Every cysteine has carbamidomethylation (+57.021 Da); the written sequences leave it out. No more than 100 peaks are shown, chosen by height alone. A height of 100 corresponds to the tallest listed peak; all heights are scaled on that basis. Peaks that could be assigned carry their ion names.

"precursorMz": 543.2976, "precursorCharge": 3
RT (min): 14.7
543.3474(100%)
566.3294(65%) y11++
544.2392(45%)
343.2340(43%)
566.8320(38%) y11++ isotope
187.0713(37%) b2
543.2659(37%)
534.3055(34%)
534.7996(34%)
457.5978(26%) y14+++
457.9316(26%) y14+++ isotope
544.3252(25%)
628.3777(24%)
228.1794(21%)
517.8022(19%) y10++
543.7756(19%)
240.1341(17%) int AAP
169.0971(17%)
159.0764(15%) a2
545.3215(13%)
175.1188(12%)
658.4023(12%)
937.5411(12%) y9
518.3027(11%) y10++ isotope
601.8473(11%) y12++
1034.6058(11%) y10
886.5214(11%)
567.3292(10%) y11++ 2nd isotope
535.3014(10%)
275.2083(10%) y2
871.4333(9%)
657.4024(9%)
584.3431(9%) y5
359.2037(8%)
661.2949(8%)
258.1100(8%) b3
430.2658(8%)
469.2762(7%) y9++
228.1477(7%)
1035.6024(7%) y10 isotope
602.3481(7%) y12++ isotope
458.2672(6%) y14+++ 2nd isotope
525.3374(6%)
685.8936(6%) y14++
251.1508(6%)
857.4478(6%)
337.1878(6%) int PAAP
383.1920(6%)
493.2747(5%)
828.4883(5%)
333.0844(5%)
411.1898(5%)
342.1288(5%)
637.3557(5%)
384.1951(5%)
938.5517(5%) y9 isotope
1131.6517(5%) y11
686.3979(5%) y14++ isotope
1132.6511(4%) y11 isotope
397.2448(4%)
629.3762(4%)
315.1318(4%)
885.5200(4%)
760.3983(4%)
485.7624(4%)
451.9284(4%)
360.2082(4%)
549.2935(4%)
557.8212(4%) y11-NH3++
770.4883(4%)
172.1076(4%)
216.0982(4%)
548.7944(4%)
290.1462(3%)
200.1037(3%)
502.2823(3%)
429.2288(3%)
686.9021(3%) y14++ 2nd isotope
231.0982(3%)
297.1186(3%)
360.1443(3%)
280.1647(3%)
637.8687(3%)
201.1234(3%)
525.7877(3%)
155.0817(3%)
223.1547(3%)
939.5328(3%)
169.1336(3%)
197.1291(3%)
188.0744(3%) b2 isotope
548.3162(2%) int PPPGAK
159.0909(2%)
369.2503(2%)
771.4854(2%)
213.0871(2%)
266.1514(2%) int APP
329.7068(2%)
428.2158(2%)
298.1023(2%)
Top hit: DAAPAAPPPGAKPPDKK - 0.99
PTMs: none
Molecular formula: C73H118N20O22
Theoretical neutral mass: 1626.8730 Da
Backbone bonds with an ion: 8 of 16
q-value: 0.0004
Taxon: Equus caballus
Observed mass: 1626.871 Da
Likely interfering peptide: QADIIGKPSR [z=2] - y1 175.12, b2 200.10, b3 315.13, y3 359.20, b4 428.22, y6 657.40, y7 770.49, y8 885.52

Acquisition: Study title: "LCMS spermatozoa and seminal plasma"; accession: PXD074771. Organism of origin: Equus caballus. Recorded for this sample: material: seminal plasma. Protease for the digest: trypsin. These are HCD spectra acquired on Q Exactive HF.